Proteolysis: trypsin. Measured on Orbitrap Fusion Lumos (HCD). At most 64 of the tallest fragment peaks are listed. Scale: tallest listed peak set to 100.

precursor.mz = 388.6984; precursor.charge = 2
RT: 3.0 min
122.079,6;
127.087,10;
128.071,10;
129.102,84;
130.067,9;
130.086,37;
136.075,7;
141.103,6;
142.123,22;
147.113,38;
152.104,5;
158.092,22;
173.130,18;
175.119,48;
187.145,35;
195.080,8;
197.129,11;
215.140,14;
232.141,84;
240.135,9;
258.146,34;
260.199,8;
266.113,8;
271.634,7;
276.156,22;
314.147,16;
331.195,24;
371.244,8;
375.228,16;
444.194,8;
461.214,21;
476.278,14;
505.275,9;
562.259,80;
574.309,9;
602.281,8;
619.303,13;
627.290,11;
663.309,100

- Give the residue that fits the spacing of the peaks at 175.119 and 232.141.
  Observed difference: 57.022. Matching residue: glycine (G). Residue mass: 57.021.

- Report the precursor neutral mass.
  The expression (m/z − 1.00728) × 2 evaluates to 775.382 Da.

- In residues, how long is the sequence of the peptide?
  It has 7 residues.

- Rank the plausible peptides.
  ITTNDGR, 95%

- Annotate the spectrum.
  175.119 y1, 232.141 y2, 461.214 y4, 562.259 y5, 663.309 y6, 215.140 b2, 602.281 b6, 158.092 y1-NH3, 197.129 b2-H2O, 187.145 a2

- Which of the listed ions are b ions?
  b2 and b6.

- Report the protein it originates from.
  Deubiquitinating protein VCPIP1 (Vcpip1, Q8CDG3), residues 778 to 784.

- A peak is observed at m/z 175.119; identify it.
  It is y1 at m/z 175.119: the last residue (R), charge 1+.

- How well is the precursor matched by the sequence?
  The computed m/z is 388.6985; the error is therefore -0.2 ppm.